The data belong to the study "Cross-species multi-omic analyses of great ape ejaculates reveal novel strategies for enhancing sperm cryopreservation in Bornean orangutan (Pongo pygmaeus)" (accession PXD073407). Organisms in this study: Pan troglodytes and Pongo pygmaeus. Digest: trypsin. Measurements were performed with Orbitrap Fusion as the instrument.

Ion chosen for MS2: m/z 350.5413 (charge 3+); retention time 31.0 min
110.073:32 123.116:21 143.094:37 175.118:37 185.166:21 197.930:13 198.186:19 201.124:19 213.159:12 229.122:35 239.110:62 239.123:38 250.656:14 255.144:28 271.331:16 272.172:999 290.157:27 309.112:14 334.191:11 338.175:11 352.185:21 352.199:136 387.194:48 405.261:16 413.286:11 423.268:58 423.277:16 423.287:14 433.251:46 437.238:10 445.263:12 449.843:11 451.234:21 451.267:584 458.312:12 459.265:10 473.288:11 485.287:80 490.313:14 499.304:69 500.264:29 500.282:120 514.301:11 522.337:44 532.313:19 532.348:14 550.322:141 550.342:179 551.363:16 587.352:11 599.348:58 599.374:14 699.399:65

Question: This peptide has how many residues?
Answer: Its length is 9 residues.

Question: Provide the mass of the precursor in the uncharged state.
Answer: Result 1048.602 Da; calc: (m/z − 1.00728) × 3.

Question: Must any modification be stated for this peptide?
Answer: No, there is none to report.

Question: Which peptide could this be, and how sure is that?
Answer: HTLVVLDPR - 0.99

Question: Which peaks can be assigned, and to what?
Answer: y2 = 272.172; b4 = 451.267; b5 = 550.342; b3 = 352.199; y4 = 500.282; b2 = 239.110; y5 = 599.348; a4 = 423.268; y3 = 387.194; b4-H2O = 433.251; a5 = 522.337; y1 = 175.118; H immonium = 110.073; y2-NH3 = 255.144; internal LV-CO = 185.166; internal LV = 213.159; b3-H2O = 334.191

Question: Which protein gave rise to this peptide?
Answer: Protein-glutamine gamma-glutamyltransferase 4 (TGM4, Q3I1X4, Pongo pygmaeus), residues 73 to 81.